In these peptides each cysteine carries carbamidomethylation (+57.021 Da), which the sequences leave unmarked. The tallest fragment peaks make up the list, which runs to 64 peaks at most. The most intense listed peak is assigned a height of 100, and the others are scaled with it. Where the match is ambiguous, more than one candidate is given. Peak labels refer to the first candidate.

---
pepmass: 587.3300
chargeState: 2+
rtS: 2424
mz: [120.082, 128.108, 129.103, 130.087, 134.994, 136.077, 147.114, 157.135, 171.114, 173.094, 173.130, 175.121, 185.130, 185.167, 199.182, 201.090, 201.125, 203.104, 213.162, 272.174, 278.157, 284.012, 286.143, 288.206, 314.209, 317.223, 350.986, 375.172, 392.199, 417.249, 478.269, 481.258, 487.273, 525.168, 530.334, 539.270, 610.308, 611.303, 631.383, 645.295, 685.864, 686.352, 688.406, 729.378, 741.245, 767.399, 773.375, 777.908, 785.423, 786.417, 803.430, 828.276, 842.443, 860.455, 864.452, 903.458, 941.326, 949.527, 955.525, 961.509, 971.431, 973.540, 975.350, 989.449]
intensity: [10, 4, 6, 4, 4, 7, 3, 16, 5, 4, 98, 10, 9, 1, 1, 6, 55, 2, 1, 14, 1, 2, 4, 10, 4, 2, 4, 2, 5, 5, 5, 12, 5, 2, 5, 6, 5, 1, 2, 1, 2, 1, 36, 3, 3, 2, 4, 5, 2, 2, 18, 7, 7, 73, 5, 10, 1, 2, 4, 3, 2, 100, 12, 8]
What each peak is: 175.121 y1 +R | 288.206 y2 +I | 417.249 y3 +E | 530.334 y4 +L | 631.383 y5 +T | 688.406 y6 +G | 803.430 y7 +D | 860.455 y8 +G | 973.540 y9 +L | 487.273 y9^2 | 201.125 b2 +TV | 314.209 b3 +L | 785.423 y7-H2O | 842.443 y8-H2O | 955.525 y9-H2O | 478.269 y9-H2O^2 | 173.130 a2 | 171.114 int. LG | 185.167 int. VL-CO | 213.162 int. VL | 286.143 int. LGD
Match: TVLGDGTLEIR [secure]
Mods: none | Monoisotopic mass: 1172.6401 Da | Error: +4.6 ppm | Share of listed intensity explained: 68% | Source protein: Leucine-rich repeat and immunoglobulin-like domain-containing nogo receptor-interacting protein 2 (LINGO2, Q7L985) | Residues: 461-471 | Species: Homo sapiens | Stretches of unproven order: T1-V2

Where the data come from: Sample origin: Homo sapiens. The fragments were produced by HCD.